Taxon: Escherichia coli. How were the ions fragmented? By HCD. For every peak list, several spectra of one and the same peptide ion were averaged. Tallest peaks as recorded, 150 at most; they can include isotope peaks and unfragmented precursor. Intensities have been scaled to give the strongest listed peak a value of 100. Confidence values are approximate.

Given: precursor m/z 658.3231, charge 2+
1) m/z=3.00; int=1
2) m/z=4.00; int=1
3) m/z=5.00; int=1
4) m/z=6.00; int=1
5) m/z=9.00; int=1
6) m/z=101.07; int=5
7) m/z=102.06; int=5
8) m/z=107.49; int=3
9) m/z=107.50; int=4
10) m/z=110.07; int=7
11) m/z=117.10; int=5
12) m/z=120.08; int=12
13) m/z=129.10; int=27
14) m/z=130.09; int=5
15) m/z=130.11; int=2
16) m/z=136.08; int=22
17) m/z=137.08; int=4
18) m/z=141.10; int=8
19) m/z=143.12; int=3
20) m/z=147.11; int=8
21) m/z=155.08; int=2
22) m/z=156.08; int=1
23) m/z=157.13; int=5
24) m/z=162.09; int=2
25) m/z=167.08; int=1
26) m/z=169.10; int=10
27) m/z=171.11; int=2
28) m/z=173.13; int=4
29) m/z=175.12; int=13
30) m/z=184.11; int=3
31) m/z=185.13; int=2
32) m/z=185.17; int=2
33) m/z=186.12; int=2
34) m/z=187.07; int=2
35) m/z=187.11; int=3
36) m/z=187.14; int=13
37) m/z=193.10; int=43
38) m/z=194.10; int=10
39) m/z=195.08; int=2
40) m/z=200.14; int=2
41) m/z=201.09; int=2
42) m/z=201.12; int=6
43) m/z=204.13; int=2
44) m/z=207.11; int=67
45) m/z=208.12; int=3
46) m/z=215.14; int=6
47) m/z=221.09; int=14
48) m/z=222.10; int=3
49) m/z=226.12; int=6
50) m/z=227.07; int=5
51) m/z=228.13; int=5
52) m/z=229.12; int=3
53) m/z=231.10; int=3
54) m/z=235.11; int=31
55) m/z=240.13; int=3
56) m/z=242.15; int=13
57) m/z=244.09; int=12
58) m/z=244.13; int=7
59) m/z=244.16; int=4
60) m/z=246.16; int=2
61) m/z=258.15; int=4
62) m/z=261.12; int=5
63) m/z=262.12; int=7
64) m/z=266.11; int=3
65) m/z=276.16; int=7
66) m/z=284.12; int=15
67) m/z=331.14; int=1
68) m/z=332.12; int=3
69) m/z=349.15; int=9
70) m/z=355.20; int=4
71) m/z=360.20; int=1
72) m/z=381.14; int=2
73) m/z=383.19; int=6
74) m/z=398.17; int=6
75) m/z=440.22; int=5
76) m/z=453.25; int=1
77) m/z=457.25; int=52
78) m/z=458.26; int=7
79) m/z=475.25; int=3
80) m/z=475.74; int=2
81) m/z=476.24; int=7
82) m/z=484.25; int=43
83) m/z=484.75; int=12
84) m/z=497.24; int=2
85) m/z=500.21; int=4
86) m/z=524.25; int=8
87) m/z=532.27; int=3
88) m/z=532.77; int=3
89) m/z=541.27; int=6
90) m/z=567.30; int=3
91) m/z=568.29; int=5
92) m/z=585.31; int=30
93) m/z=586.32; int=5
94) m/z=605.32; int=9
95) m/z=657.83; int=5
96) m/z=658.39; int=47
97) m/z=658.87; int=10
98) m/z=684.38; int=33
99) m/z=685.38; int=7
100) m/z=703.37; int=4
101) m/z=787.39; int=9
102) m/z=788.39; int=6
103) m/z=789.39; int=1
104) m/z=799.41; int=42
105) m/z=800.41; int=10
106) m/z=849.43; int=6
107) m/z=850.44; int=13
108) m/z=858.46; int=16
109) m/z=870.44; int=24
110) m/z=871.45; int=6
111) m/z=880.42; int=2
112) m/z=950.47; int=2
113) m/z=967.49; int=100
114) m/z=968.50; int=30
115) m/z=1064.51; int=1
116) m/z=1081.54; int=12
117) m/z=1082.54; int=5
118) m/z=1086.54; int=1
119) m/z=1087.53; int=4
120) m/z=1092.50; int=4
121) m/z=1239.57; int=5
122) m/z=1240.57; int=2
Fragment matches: 101.07 [Imm-Q], 120.08 [Imm-F], 141.10 [internal PA-CO], 169.10 [internal PA], 175.12 [y1], 187.07 [internal AD], 200.14 [internal VQ-CO], 207.11 [a2], 208.12 [a2 13C], 226.12 [internal QP], 228.13 [internal VQ], 235.11 [b2], 246.16 [y2], 262.12 [internal FN], 284.12 [internal PAD], 331.14 [b3-H2O], 332.12 [b3-NH3], 349.15 [b3], 360.20 [y3], 383.19 [internal PADV], 398.17 [internal NPAD], 440.22 [y4-NH3], 457.25 [y4], 458.26 [y4 13C], 475.25 [y9-H2O++], 475.74 [y9-NH3++], 484.25 [y9++], 484.75 [y9++ 13C], 500.21 [b5-NH3], 532.27 [y10-H2O++], 532.77 [y10-H2O++ 13C], 541.27 [y10++], 568.29 [y5-NH3], 585.31 [y5], 586.32 [y5 13C], 684.38 [y6], 685.38 [y6 13C], 799.41 [y7], 800.41 [y7 13C], 870.44 [y8], 871.45 [y8 13C], 950.47 [y9-NH3], 967.49 [y9], 968.50 [y9 13C], 1064.51 [y10-NH3], 1081.54 [y10], 1082.54 [y10 13C]
Likeliest peptide: SFNPADVQPNAR
Confidence: 99%
PTMs: none
Backbone bonds with an ion: 10 of 11
Protein match: Uncharacterized lipoprotein YbaY (ybaY, P77717)
Protein positions: 104-115
Species: Escherichia coli
Order taken from the database: S1-F2